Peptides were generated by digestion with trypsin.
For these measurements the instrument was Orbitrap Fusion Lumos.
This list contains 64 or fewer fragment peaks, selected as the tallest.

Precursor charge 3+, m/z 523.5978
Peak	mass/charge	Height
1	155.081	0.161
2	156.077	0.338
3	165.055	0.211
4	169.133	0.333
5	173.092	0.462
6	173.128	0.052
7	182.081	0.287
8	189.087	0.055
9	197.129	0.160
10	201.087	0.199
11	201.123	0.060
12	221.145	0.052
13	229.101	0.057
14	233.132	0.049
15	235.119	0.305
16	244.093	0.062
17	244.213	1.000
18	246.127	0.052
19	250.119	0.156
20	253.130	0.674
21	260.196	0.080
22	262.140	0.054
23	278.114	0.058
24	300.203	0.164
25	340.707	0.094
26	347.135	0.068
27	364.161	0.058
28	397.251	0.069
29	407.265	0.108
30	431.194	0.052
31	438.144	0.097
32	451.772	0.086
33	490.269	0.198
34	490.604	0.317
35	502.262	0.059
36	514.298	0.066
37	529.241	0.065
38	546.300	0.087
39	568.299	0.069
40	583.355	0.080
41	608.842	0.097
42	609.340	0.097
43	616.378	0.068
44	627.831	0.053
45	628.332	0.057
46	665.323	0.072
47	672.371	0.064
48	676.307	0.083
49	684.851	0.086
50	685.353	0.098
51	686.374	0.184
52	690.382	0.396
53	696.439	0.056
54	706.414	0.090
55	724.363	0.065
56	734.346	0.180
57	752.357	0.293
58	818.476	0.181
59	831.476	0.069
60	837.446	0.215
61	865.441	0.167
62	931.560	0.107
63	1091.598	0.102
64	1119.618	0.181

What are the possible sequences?
AENYC[+57.0215]IKPADFLK (confidence 99%)

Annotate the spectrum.
173.092 a2, 201.087 b2, 260.196 y2, 407.265 y3, 431.194 internal PADF, 438.144 internal NYC[+57.0215], 546.300 y9^2, 627.831 y10^2, 628.332 y10^2 M+1, 672.371 y6-H2O, 684.851 y11^2, 685.353 y11^2 M+1, 690.382 y6, 818.476 y7, 931.560 y8, 1091.598 y9

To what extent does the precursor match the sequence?
The theoretical m/z is 523.5974, which gives an error of +0.7 ppm.

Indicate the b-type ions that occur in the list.
b2.

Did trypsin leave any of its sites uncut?
No, none.

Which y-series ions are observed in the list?
y2, y3, y6, y7, y8, y9, y10 and y11.